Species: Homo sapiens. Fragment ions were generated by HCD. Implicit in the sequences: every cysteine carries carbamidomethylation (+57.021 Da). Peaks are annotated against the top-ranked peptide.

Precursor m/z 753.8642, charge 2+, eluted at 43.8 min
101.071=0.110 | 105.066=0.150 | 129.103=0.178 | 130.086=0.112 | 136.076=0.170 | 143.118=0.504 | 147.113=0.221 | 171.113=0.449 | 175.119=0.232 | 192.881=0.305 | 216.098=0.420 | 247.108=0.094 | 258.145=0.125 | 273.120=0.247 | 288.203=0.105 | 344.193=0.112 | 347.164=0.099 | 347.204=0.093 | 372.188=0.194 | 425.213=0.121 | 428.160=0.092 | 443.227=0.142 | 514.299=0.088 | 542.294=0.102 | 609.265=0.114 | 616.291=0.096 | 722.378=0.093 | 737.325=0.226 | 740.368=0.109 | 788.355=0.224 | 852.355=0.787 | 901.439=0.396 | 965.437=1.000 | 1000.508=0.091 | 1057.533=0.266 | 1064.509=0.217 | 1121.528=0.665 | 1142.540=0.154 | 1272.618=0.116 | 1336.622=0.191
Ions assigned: 965.437 (y8); 852.355 (y7); 1121.528 (y10); 143.118 (a2); 171.113 (b2); 216.098 (int SQ); 901.439 (y8-64); 1057.533 (y10-64); 273.120 (int SQG); 175.119 (y1); 737.325 (y6); 788.355 (y7-64); 1064.509 (y9); 372.188 (int VSQG); 1336.622 (y12); 443.227 (b5); 258.145 (b3); 425.213 (b5-18); 1272.618 (y12-64); 609.265 (y5); 101.071 (imm(Q)); 542.294 (b6); 616.291 (y11-18(2+)); 347.204 (y3); 1000.508 (y9-64); 514.299 (a6)
Matches:
#1 AVSQGVIDQDM(+15.99)ATR (confident, 99%)
Modified residues: oxidation on M11 | Molecular formula: C60H103N19O24S | Calculated monoisotopic mass: 1505.7144 Da | Intensity explained: 78% | Protein match: Desmoplakin (DSP, P15924) | Residues: 2674-2687 | Protein's organism: Homo sapiens | Neutral mass: 1505.714 Da | Residues the ladder does not order: A1-V2, D10-M11, A12-T13